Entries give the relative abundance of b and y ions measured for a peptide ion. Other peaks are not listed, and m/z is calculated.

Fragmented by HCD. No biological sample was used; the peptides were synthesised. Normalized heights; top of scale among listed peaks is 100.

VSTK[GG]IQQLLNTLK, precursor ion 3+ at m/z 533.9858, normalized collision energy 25
147.113|17.0 y1;187.108|20.0 b2;260.197|7.0 y2;322.192|9.0 b5++;386.222|16.0 b6++
415.261|10.0 y7++;450.251|24.0 b7++;475.287|30.0 y4;479.290|10.0 y8++;506.793|8.0 b8++
530.293|10.0 b4;588.372|100.0 y5;620.356|7.0 b10++;643.377|28.0 b5;656.901|15.0 y10++
701.456|73.0 y6;707.425|89.0 y11++;750.941|85.0 y12++;771.436|11.0 b6;829.514|76.0 y7
899.495|17.0 b7;957.573|19.0 y8;1070.657|12.0 y9

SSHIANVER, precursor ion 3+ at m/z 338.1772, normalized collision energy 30
175.119|50.0 y1;304.162|100.0 y2;312.130|66.0 b3;403.230|35.0 y3;425.214|23.0 b4
496.251|26.0 b5;517.273|21.0 y4;588.310|11.0 y5;610.294|12.0 b6

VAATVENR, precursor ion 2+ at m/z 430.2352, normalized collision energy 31
171.113|57.0 b2;175.119|9.0 y1;242.150|3.0 b3;289.162|23.0 y2;418.204|19.0 y3
517.273|31.0 y4;618.321|45.0 y5;689.358|100.0 y6;760.395|56.0 y7

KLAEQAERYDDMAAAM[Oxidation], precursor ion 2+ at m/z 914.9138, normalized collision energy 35
166.053|100.0 y1;237.090|68.0 y2;242.186|10.0 b2;308.127|13.0 y3;313.223|10.0 b3
379.165|6.0 y4;442.266|4.0 b4;570.325|2.0 b5;602.801|9.0 b10++;641.362|3.0 b6
660.315|64.0 b11++;725.835|25.0 b12++;761.354|36.0 b13++;770.404|2.0 b7;796.872|22.0 b14++
832.391|5.0 b15++;926.505|5.0 b8;1089.569|2.0 b9;1204.596|12.0 b10;1259.503|3.0 y11
1319.623|25.0 b11;1450.663|3.0 b12;1521.700|4.0 b13;1592.737|2.0 b14